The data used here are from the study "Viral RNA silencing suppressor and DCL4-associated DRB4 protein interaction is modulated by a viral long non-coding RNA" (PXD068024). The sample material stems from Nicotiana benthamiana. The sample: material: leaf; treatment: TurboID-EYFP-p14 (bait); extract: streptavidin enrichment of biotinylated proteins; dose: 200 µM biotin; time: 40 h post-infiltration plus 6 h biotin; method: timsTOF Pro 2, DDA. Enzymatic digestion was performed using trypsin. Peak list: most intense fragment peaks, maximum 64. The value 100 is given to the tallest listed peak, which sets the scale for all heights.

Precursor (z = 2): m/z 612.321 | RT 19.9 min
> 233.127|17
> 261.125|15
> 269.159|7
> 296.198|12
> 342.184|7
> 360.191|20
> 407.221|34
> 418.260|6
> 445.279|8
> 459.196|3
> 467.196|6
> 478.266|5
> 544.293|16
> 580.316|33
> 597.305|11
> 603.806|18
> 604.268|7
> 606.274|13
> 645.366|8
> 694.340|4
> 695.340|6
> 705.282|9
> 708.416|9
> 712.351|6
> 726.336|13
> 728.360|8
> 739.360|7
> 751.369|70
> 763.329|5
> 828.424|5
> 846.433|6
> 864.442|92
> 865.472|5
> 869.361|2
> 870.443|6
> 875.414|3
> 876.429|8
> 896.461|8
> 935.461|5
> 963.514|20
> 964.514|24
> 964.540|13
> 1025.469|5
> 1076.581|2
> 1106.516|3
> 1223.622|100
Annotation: 261.125 is b2; 296.198 is b3-CH4SO; 342.184 is b3-H2O; 360.191 is b3; 407.221 is y3; 478.266 is y4; 580.316 is parent-CH4SO^2; 603.806 is parent-NH3^2; 694.340 is y6; 728.360 is b7-H2O; 751.369 is y7; 846.433 is y8-H2O; 864.442 is y8; 896.461 is b9-H2O; 963.514 is y9; 964.514 is y9 iso1; 1076.581 is y10; 1223.622 is parent
Call: M(ox)LVIGSEAPYK, very high
Formula: C55H90N12O17S; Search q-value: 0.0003; Observed mass: 1222.627 Da